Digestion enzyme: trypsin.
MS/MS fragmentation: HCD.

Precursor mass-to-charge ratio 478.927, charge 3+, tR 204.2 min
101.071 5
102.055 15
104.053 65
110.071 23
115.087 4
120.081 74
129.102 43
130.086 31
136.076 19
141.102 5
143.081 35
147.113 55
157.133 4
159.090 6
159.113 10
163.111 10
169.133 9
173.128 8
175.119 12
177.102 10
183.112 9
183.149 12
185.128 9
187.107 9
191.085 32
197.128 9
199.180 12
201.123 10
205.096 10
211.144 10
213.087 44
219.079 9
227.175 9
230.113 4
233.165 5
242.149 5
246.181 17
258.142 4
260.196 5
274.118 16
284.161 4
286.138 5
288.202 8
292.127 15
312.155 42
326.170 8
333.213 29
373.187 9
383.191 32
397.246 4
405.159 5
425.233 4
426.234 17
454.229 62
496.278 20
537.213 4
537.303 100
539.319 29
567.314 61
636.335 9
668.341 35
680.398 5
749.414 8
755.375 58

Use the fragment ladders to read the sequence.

In neutral form, the 3+ precursor at m/z 478.927 has a mass of 1433.759 Da.

y series read C-terminus first; origin at water plus a proton (19.018):
y1 147.113: +128.095 = K
y2 246.181: +99.068 = V
y3 333.213: +87.032 = S
y5 537.303: +204.090 = a gap (could be F + G, in either order)
y6 668.341: +131.038 = M
y7 755.375: +87.034 = S
Last y ion to MH+: 679.39 = a gap that this step does not resolve

b ladder as read from the N-terminus, with a proton (1.007) as the base:
b2 211.144: +210.137 = a gap (could be L/I + P, in either order)
b3 326.170: +115.026 = D
b4 425.233: +99.063 = V
b5 496.278: +71.045 = A
b6 567.314: +71.036 = A
b7 680.398: +113.084 = L/I

Together the steps give (210.137 Da)DVAALSM(204.090 Da)SVK, with each open stretch written as its mass. Each L may be isoleucine.

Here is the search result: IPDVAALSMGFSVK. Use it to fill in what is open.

210.137 = IP (calculated 210.137)
204.090 = GF (calculated 204.090)
Calculated mass 1433.759 Da; observed 1433.759 Da.

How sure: high
Ion assignments: immonium M (104.053) | internal AA-28 (115.087) | immonium F (120.081) | y1-18 (129.102) | y1-17 (130.086) | internal AA (143.081) | y1 (147.113) | internal AL-28 (157.133) | internal SV-28 (159.113) | internal LS-28 (173.128) | internal GF-28 (177.102) | internal LS-18 (183.112) | a2 (183.149) | internal AL (185.128) | internal SV (187.107) | internal SM-28 (191.085) | internal LS (201.123) | internal GF (205.096) | b2 (211.144) | internal PD (213.087) | internal SM (219.079) | internal VAA (242.149) | y2 (246.181) | internal GFS-18 (274.118) | internal DVA (286.138) | internal GFS (292.127) | internal PDV (312.155) | b3 (326.170) | y3 (333.213) | internal PDVA (383.191) | a4 (397.246) | b4 (425.233) | internal PDVAA (454.229) | b5 (496.278) | y5 (537.303) | a6 (539.319) | b6 (567.314) | y6 (668.341) | b7 (680.398) | b8-18 (749.414) | y7 (755.375)